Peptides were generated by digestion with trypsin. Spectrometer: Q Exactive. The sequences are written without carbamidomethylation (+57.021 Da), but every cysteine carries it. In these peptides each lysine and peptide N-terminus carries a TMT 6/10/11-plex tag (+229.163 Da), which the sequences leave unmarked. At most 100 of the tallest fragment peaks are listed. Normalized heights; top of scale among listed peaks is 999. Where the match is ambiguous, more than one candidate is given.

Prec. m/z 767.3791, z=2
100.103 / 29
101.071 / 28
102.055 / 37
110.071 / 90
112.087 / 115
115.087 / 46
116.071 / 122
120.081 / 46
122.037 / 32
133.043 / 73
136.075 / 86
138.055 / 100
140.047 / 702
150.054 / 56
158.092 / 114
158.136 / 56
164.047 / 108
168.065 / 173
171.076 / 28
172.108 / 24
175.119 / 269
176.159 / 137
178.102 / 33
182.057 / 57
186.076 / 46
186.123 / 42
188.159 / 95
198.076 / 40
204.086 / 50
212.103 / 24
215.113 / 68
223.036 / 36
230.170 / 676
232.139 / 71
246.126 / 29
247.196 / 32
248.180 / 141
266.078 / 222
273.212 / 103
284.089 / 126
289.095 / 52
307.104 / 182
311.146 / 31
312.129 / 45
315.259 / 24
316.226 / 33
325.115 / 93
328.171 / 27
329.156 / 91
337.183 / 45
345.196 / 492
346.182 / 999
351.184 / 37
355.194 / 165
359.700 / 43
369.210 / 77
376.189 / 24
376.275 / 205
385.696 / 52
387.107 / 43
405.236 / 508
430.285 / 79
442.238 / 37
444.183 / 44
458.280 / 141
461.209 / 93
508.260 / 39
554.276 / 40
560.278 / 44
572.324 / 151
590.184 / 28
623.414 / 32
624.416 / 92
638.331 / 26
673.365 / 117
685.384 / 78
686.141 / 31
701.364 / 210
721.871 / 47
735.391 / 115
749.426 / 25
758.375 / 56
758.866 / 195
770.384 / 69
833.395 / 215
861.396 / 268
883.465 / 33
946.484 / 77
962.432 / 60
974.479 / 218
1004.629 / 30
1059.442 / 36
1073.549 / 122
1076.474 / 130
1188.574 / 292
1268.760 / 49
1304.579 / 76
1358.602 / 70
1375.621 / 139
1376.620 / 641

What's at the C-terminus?
That is arginine (R).

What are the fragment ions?
102.055 -> immonium E, 112.087 -> immonium R-NH3, 133.043 -> immonium C(cam), 158.092 -> y1-NH3, 175.119 -> y1, 215.113 -> y2-NH3, 230.170 -> intact tag, 232.139 -> y2, 328.171 -> y3-H2O, 329.156 -> y3-NH3, 337.183 -> y6++, 345.196 -> b1, 346.182 -> y3, 430.285 -> a2, 444.183 -> y4-NH3, 458.280 -> b2, 461.209 -> y4, 560.278 -> y5, 572.324 -> b3, 673.365 -> y6, 701.364 -> b4, 758.375 -> precursor-H2O++, 758.866 -> precursor-NH3++, 833.395 -> y7, 861.396 -> b5, 946.484 -> a6, 962.432 -> y8, 974.479 -> b6, 1059.442 -> y9-NH3, 1073.549 -> b7, 1076.474 -> y9, 1188.574 -> b8

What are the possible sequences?
DINECLVDNGR [99%]

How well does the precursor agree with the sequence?
We calculate m/z 767.3801, so the error is -1.3 ppm.

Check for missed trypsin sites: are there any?
No site was missed.

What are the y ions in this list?
y1, y2, y3, y4, y5, y6, y7, y8 and y9.

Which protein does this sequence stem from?
EGF-like domain-containing protein (NEMVEDRAFT_v1g22881, A7SBY9), residues 86 to 96.